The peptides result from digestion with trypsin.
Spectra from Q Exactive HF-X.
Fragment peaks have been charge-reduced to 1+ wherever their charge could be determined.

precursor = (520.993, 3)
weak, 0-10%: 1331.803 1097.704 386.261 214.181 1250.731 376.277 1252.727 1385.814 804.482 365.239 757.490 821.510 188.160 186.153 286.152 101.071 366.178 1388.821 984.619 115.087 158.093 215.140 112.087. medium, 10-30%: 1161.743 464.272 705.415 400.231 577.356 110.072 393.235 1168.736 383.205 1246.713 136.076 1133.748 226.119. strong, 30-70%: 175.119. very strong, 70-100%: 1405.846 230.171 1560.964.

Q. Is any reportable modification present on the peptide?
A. Yes, namely a TMT 6/10/11-plex tag on the N-terminus and a TMT 6/10/11-plex tag on K6.

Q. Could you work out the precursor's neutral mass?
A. M = (m/z − 1.00728) × 3 = 1559.957 Da.

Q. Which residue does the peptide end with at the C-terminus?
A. R (arginine).

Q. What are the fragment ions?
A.
175.119 → y1 +R
400.231 → y3 +PQ
757.490 → y4 +K(tmt)
984.619 → y6 +QV
1097.704 → y7 +L
1168.736 → y8 +A
393.235 → b1 +(tmt)-Y
464.272 → b2 +A
577.356 → b3 +L
705.415 → b4 +Q
804.482 → b5 +V
1161.743 → b6 +K(tmt)
158.093 → y1-17
286.152 → y2-17
383.205 → y3-17
365.239 → a1
1133.748 → a6
1560.964 → prec
101.071 → imm(Q)
112.087 → imm(R-17)
136.076 → imm(Y)
230.171 → tag ion

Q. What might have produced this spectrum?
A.
1. (tmt)-YALQVK(tmt)PQR [99%]